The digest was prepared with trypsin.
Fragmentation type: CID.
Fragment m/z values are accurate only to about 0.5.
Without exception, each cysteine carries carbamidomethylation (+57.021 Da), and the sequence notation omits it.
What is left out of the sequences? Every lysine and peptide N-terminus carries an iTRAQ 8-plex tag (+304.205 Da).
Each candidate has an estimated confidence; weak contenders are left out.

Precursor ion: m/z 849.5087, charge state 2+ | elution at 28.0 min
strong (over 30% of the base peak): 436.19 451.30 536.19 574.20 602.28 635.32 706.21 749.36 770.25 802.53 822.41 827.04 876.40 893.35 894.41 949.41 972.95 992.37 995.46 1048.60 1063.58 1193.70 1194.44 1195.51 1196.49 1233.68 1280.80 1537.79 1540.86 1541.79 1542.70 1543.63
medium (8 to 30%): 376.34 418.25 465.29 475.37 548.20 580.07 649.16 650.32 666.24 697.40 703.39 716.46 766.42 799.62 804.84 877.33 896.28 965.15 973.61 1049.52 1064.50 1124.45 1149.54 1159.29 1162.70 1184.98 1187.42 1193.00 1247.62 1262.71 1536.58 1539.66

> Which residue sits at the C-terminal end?
That is lysine (K).

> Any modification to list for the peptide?
Nope.

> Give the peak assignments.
[(451.30, "y1"), (635.32, "y3"), (749.36, "y4"), (995.46, "y6"), (1124.45, "y7"), (1280.80, "y9"), (418.25, "b1"), (475.37, "b2"), (574.20, "b3"), (703.39, "b4"), (802.53, "b5"), (949.41, "b6"), (1063.58, "b7"), (1247.62, "b9"), (1262.71, "y9-H2O"), (1064.50, "b7 isotope")]

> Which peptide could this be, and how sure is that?
LGVEVFNPSK (confident, 99%)

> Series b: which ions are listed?
b1, b2, b3, b4, b5, b6, b7 and b9.